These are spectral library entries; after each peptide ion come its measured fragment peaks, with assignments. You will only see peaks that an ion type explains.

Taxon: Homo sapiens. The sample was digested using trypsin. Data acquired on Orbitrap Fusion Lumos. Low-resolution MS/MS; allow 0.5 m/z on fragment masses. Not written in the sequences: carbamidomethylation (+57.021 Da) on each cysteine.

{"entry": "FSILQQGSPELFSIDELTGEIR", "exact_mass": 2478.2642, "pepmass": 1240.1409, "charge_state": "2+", "data": [[175.22, 49, "y1"], [235.29, 28, "b2"], [288.30, 38, "y2"], [330.15, 68, "b3-H2O"], [348.18, 61, "b3"], [443.30, 43, "b4-H2O"], [575.22, 62, "y5"], [688.53, 33, "y6"], [717.51, 32, "b6"], [817.47, 85, "y7"], [818.32, 29, "y7 13C"], [932.54, 41, "y8"], [933.51, 29, "y8 13C"], [1045.49, 36, "y9"], [1132.49, 100, "y10"], [1133.51, 62, "y10 13C"], [1279.60, 60, "y11"], [1280.62, 48, "y11 13C"], [1618.81, 48, "y14"]]}
Posterior probability: 99%